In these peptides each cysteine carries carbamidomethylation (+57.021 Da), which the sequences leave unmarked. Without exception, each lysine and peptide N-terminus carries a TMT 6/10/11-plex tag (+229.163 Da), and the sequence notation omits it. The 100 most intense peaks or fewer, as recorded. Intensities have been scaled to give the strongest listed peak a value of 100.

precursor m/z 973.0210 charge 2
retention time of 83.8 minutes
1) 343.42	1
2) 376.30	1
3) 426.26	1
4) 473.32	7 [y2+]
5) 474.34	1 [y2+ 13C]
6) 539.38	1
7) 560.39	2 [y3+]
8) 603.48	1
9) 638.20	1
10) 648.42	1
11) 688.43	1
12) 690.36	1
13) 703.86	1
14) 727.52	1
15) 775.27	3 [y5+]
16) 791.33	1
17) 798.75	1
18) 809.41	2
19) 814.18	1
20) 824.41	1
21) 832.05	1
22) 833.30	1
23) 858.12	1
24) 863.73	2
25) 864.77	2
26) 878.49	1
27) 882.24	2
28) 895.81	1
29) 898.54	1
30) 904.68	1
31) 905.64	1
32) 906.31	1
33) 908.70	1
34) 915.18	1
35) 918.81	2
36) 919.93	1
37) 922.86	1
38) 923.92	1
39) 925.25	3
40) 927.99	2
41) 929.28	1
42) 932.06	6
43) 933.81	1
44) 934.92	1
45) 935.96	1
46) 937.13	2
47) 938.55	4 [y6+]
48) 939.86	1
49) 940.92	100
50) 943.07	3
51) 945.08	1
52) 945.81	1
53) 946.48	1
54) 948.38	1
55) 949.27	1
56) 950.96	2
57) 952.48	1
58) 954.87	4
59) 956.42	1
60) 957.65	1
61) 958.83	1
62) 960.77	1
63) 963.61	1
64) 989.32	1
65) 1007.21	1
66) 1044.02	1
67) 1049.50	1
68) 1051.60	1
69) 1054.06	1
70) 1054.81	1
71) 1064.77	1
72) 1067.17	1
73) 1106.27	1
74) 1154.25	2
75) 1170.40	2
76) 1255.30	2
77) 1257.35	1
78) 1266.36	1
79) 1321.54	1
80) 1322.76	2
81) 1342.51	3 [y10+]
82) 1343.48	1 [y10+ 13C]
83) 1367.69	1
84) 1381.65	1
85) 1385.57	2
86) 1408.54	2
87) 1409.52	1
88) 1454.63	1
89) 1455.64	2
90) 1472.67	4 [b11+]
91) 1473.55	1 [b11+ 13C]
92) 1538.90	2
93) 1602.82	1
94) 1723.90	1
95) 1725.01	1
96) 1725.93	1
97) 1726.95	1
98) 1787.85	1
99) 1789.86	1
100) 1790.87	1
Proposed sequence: LM[Oxidation]LSTSEYSQSPK - probable
Mods: oxidation on M2; Elemental formula: C79[13C]8H143N17[15N]2O28S; Share of listed intensity explained: 10%; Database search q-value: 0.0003; Organism: Homo sapiens; Observed mass: 1944.027 Da; Residues whose order the peaks leave open: L1-L3, S4-E7, S9-Q10, P12-K13

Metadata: The sample was obtained from Homo sapiens. Experimental condition: run type: fraction series; material: hiPSC-derived pancreatic endocrine cells and adult pancreatic islets (mixed in TMT pool); extract: basic pH reversed-phase peptide fraction. For digestion, trypsin was used. The instrument in this experiment was Orbitrap Fusion; ions were fragmented by CID. Fragments were measured at unit resolution, so match them within 0.5 m/z.